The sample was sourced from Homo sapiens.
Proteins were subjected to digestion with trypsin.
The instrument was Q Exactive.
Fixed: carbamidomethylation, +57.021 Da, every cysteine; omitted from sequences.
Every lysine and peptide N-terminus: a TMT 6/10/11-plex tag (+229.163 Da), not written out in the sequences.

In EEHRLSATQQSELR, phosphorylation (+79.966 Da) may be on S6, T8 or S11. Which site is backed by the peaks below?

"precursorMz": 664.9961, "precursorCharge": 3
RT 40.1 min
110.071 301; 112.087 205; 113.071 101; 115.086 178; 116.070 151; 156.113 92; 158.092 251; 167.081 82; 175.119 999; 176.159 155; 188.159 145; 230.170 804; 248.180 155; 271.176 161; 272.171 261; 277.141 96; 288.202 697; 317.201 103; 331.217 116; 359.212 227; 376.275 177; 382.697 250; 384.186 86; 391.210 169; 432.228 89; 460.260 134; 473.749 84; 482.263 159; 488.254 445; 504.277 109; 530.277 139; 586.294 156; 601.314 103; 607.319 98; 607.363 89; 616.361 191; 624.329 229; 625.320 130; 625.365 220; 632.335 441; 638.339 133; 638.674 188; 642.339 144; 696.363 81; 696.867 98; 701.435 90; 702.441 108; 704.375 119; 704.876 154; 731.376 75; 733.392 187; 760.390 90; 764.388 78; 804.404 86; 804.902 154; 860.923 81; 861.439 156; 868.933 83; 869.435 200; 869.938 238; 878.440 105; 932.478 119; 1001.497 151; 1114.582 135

Take y7 at 861.439 and y8 at 932.478: this evidence fits S6 and not T8. The ions y4 at 504.277, y7 at 861.439 and y8 at 932.478 fit S6 and not S11. Result: site S6, EEHRLS(+79.97)ATQQSELR.

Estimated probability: 99%
Interpreted peaks: 110.07 [H immonium], 112.09 [R-NH3 immonium], 158.09 [y1-NH3], 175.12 [y1], 230.17 [tag ion], 271.18 [y2-NH3], 288.20 [y2], 331.22 [a1], 359.21 [b1], 382.70 [b4-NH3²⁺], 391.21 [b4²⁺], 460.26 [a2], 482.26 [b6-H3PO4²⁺], 488.25 [b2], 504.28 [y4], 632.34 [y5], 696.36 [b10-H3PO4²⁺], 696.87 [b10-H3PO4²⁺ iso1], 704.38 [y12-H3PO4²⁺], 704.88 [y12-H3PO4²⁺ iso1], 760.39 [y6], 764.39 [b4-NH3], 804.40 [b12-H3PO4²⁺], 804.90 [b12-H3PO4²⁺ iso1], 861.44 [y7], 932.48 [y8], 1001.50 [y9-H3PO4], 1114.58 [y10-H3PO4]